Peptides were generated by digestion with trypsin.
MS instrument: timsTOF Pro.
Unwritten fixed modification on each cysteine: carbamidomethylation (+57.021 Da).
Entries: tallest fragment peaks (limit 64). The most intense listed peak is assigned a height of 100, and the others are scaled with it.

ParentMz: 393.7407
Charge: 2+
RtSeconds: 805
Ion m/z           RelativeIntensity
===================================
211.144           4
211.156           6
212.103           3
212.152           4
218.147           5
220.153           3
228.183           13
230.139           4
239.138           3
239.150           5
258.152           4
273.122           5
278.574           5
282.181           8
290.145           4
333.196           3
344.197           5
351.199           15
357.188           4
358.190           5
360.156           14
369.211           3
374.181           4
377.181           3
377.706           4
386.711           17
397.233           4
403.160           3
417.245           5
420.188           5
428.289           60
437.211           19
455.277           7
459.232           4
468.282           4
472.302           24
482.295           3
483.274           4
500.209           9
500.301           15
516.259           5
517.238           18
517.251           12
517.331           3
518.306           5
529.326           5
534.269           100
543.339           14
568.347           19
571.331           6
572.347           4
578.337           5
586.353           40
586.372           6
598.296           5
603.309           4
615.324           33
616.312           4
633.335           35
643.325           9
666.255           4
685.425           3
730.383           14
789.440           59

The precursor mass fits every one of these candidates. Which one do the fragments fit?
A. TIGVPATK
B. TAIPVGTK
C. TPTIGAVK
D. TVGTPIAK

D fits best. For the b and y ions, the match counts are 3 for A, 2 for B, 1 for C and 5 for D.

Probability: 99%
Peak annotations:
428.289: y_4
586.353: y_6
568.347: y_6-H2O
529.326: y_5
218.147: y_2
685.425: y_7